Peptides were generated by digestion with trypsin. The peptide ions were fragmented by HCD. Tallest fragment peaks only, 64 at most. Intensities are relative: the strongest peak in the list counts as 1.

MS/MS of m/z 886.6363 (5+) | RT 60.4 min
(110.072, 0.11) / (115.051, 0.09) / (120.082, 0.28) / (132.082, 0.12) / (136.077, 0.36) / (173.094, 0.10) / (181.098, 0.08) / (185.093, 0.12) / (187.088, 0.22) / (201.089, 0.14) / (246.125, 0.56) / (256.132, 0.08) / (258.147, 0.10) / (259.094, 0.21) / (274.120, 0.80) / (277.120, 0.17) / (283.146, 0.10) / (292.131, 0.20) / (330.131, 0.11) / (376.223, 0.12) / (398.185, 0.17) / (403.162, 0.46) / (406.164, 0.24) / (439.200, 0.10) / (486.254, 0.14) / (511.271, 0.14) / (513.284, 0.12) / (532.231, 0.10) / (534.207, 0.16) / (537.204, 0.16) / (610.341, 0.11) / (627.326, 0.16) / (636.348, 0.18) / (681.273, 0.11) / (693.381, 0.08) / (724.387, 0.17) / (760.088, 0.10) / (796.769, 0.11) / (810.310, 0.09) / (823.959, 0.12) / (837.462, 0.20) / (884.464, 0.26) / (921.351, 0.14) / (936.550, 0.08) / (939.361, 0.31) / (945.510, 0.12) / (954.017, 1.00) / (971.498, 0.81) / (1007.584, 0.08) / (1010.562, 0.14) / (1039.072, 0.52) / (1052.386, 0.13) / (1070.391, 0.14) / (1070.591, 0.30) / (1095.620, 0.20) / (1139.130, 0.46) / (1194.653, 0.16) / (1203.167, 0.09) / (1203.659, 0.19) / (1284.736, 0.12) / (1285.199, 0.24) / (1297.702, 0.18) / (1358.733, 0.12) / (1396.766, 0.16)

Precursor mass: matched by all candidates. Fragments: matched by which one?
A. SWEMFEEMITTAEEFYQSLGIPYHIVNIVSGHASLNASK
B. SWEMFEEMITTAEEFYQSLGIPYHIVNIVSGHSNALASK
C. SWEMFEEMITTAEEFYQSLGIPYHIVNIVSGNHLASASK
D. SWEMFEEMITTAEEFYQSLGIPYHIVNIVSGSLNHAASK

D
Count the b and y ions that match: 20 for A, 20 for B, 20 for C and 22 for D.

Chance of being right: 99%
Fragment matches:
mz,ion
110.072,Imm-H
120.082,Imm-F
136.077,Imm-Y
173.094,TA internal
201.089,AE internal
246.125,a2
258.147,SLG internal
259.094,EE internal
274.120,b2
277.120,FE internal
292.131,YQ internal
330.131,AEE internal
376.223,y4
398.185,PYH internal
403.162,b3
406.164,FEE internal
439.200,FYQ internal
486.254,y10²⁺
511.271,IPYH internal
513.284,y5
534.207,b4
537.204,EMFE internal
610.341,PYHIV internal
627.326,y6
636.348,y18³⁺
681.273,b5
724.387,PYHIVN internal
810.310,b6
823.959,y16²⁺
884.464,y9
921.351,b7-H2O
939.361,b7
945.510,y18-NH3²⁺
954.017,y18²⁺
971.498,y10
1010.562,y19²⁺
1039.072,y20²⁺
1052.386,b8-H2O
1095.620,y21²⁺
1139.130,y22²⁺
1194.653,y23-NH3²⁺
1203.167,y23²⁺
1203.659,y23²⁺ 13C
1297.702,y13
1396.766,y14